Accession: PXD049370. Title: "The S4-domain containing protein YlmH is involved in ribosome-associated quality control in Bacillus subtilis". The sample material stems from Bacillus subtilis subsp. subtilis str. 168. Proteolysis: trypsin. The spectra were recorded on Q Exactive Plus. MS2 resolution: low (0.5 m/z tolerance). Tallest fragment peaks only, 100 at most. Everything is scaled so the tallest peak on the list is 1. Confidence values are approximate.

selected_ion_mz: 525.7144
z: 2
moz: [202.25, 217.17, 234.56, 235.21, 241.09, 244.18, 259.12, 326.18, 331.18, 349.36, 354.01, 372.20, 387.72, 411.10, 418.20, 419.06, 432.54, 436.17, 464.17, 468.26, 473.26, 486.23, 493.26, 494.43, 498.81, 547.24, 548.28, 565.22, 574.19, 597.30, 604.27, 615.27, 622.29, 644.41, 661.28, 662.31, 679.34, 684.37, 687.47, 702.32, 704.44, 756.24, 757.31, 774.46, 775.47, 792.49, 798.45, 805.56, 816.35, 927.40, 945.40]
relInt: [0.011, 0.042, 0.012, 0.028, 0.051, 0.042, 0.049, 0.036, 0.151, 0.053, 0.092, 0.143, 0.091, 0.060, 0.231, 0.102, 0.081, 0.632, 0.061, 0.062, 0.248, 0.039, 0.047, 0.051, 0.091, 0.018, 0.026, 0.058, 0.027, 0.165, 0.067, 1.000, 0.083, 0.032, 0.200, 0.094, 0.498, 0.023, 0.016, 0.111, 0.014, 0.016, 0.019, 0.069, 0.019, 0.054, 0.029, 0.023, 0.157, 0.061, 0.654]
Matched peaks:
  235.21 y2+
  436.17 y4+
  565.22 y5+
  622.29 y6+
  679.34 y7+
  792.49 y8+
  259.12 b2+
  372.20 b3+
  486.23 b5+
  615.27 b6+
  702.32 b7+
  816.35 b8+
  945.40 b9+
  217.17 y2-H2O+
  331.18 y3-H2O+
  418.20 y4-H2O+
  547.24 y5-H2O+
  548.28 y5-NH3+
  604.27 y6-H2O+
  661.28 y7-H2O+
  774.46 y8-H2O+
  241.09 b2-H2O+
  411.10 b4-H2O+
  468.26 b5-H2O+
  597.30 b6-H2O+
  684.37 b7-H2O+
  798.45 b8-H2O+
  927.40 b9-H2O+
  662.31 y7-H2O+ isotope
  775.47 y8-H2O+ isotope
Proposed sequence: EEIGGESNES, probability 99%
Elemental formula: C40H63N11O22
Monoisotopic mass: 1049.4149 Da
Error: -0.6 ppm
Matched intensity: 81%
Bonds covered: 8 of 9
Source protein: Large ribosomal subunit protein uL16 (rplP, P14577)
Precursor neutral mass: 1049.414 Da
Residues whose order the peaks leave open: none